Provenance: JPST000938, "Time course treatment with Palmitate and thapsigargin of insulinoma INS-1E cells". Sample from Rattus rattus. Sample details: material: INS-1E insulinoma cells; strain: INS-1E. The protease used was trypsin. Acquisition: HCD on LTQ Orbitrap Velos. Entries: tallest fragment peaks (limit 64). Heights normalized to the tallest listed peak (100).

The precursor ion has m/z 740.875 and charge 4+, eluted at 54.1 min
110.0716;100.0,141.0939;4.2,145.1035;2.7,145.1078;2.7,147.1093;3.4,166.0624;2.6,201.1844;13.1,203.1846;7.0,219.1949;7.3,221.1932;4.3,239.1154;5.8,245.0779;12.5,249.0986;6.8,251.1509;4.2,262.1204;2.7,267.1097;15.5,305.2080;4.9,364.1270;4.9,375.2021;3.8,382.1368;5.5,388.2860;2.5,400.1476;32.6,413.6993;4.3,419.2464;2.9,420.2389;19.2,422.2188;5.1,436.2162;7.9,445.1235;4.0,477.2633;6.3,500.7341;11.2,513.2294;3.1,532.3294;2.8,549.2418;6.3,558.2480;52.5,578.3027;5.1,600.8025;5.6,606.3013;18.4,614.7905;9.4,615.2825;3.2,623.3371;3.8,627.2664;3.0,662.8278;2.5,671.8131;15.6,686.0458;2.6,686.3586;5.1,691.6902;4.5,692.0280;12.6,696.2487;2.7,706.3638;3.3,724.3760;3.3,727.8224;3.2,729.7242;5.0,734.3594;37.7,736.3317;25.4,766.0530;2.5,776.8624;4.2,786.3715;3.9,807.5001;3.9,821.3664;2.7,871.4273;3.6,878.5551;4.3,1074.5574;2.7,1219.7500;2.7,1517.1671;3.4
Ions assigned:
imm H	110.0716
internal HE-CO	239.1154
y2-H2O	245.0779
internal HE-H2O	249.0986
internal IH	251.1509
internal FN	262.1204
internal HE	267.1097
cleaved tag	305.2080
internal LFN	375.2021
y3-H2O	382.1368
y3	400.1476
b1	420.2389
b5++	436.2162
b2	477.2633
b6++	500.7341
y4	513.2294
b7-H2O++	549.2418
b7++	558.2480
y12+++	578.3027
b3	606.3013
b8++	614.7905
b8++ isotope	615.2825
y5	627.2664
b9++	671.8131
b13+++	692.0280
a4	706.3638
b10-NH3++	727.8224
b14+++	729.7242
b4	734.3594
b10++	736.3317
b11-H2O++	776.8624
internal K(itraq8)LFN	807.5001
b5	871.4273
Best candidate: (itraq8)-DGEQHEDLNEVAK(itraq8)LFNIHED, 99%
Chemical formula: C114[13C]14H198N34[15N]2O44 | Calculated mass: 2959.4773 Da | Share of listed intensity explained: 78% | Cleavages seen: 15 of 19 | Protein: Apoptosis-inducing factor 1, mitochondrial (Aifm1, Q9JM53) | Protein positions: 593-612 | Neutral mass: 2959.471 Da